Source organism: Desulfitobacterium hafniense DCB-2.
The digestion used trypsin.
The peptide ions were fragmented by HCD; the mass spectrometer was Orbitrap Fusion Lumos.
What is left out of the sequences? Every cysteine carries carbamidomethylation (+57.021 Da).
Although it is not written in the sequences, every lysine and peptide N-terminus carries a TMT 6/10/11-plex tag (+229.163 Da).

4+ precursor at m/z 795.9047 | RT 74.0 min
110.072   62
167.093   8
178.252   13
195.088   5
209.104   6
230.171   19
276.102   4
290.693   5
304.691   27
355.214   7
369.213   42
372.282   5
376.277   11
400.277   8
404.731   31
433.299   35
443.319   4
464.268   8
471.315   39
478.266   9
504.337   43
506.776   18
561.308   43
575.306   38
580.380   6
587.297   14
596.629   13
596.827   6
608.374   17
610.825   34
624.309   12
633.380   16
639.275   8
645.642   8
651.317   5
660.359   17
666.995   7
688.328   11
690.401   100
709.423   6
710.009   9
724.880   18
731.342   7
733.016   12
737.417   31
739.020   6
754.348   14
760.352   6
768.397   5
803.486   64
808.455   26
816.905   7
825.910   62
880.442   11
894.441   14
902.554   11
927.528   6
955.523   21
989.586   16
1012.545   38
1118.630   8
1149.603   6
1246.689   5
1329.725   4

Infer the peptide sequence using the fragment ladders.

The neutral mass is 3179.590 Da for the 4+ precursor at m/z 795.9047.

y ions in order from the C-terminus, measured from water plus a proton (19.018):
y1 376.277: +357.259 = K(+229.16)
y2 433.299: +57.022 = G
y3 504.337: +71.038 = A
y4 633.380: +129.043 = E
y5 690.401: +57.021 = G
y6 803.486: +113.085 = L/I
y7 902.554: +99.068 = V
y8 989.586: +87.032 = S
y9 1118.630: +129.044 = E
y10 1246.689: +128.059 = Q
Subtract the last y ion from the whole peptide (MH+): 1933.91 = a gap of unknown composition

b ladder, read from the N-terminal end, beginning with a proton (1.007):
b2 400.277: +399.270 = a gap (could be A + V, or G + L/I, after taking off the terminal +229.16, in either order)
b3 471.315: +71.038 = A
b4 608.374: +137.059 = H
b5 737.417: +129.043 = E
b6 808.455: +71.038 = A
b7 955.523: +147.068 = F
b8 1012.545: +57.022 = G
b9 1149.603: +137.058 = H

Given the precursor mass, the b ion at 1149.603 and the y ion at 1246.689 break bonds that are 785.31 apart: a gap of unknown composition

Putting the steps together: <399.270>AHEAFGH<785.31>QESVLGEAGK. This is not a full sequence. Leu and Ile weigh the same, so both are written L.

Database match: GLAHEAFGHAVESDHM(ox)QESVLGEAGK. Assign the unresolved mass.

399.270: (tmt)-GL, 399.268 by calculation
785.31: AVESDHM(ox), 785.301 by calculation
The peptide's calculated mass is 3179.571 Da.

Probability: 99%
Peak annotations: [(690.401, "y5"), (803.486, "y6"), (110.072, "immonium H"), (825.910, "b14++"), (504.337, "y3"), (369.213, "b5++"), (471.315, "b3"), (575.306, "b9++"), (1012.545, "b8"), (433.299, "y2"), (610.825, "b10++"), (404.731, "b6++"), (737.417, "b5"), (304.691, "b4++"), (808.455, "b6"), (955.523, "b7"), (230.171, "cleaved tag"), (506.776, "b8++"), (724.880, "b12++"), (660.359, "b11++"), (608.374, "b4"), (633.380, "y4"), (989.586, "y8"), (894.441, "b15++"), (596.629, "b15+++"), (902.554, "y7"), (688.328, "b17+++"), (376.277, "y1"), (478.266, "b7++"), (645.642, "b16+++"), (400.277, "b2"), (167.093, "int(GH-CO)"), (1118.630, "y9"), (731.342, "b18+++"), (816.905, "b14-H2O++"), (580.380, "a4"), (927.528, "a7"), (760.352, "b19+++"), (709.423, "a5"), (1149.603, "b9"), (209.104, "int(AH)"), (768.397, "b13++"), (195.088, "int(GH)"), (1246.689, "y10"), (372.282, "a2"), (443.319, "a3"), (276.102, "int(M(ox)Q)"), (1329.725, "y11-CH4SO")]